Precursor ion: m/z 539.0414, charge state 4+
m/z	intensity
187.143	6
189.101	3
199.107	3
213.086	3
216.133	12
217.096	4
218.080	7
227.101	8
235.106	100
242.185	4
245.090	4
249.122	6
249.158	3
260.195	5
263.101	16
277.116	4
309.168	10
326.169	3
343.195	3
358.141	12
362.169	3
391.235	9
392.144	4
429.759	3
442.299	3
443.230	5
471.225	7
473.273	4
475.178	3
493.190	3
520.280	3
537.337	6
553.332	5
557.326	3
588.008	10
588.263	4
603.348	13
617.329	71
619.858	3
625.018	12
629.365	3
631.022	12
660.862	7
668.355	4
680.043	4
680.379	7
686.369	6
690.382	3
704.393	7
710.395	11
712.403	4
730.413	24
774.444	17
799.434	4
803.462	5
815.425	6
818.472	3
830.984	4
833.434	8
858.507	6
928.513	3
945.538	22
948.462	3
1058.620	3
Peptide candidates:
1. DFETLKVDFLSKLPEMLK: very strong, 99%
Modified residues: none | Error: -5.8 ppm | Explained intensity: 83% | Source protein: Glutathione S-transferase class-mu 26 kDa isozyme (P08515) | Protein positions: 114-131 | Protein's organism: Schistosoma japonicum | Residues whose order the peaks leave open: L17-K18
What each peak is: y2 260.195, y3 391.235, y4 520.280, y5 617.329, y5(2+) 309.168, y6 730.413, y7 858.507, y7(2+) 429.759, y8 945.538, y8(2+) 473.273, y9 1058.620, y10(2+) 603.348, y11(2+) 660.862, y12(2+) 710.395, y13(2+) 774.444, y14(2+) 830.984, y15(3+) 588.008, y16(3+) 631.022, y17(3+) 680.043, b2 263.101, b3 392.144, b4 493.190, b7 833.434, b8 948.462, y2-H2O 242.185, y6-H2O 712.403, y8-NH3 928.513, b2-H2O 245.090, b4-H2O 475.178, b5-H2O 588.263, b7-H2O 815.425, a2 235.106, internal-PE-CO 199.107, internal-SK 216.133, internal-PE 227.101, internal-FE-CO 249.122, internal-FE 277.116, internal-KVD 343.195, internal-PEM 358.141, internal-VDF 362.169, internal-TLKV 442.299, internal-LPEM 471.225, y17(3+) 13C 680.379

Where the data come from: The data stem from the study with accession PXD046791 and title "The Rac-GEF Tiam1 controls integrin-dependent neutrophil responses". Species of origin: Mus musculus. Experimental condition: material: neutrophils; treatment: fMLP; bait GST-Rac1-G15A; extract: GST-Rac1-G15A pull-down, high-pH reversed-phase fractions. Digestion protease: trypsin. Tandem mass spectra were obtained on Orbitrap Fusion Lumos by means of HCD fragmentation.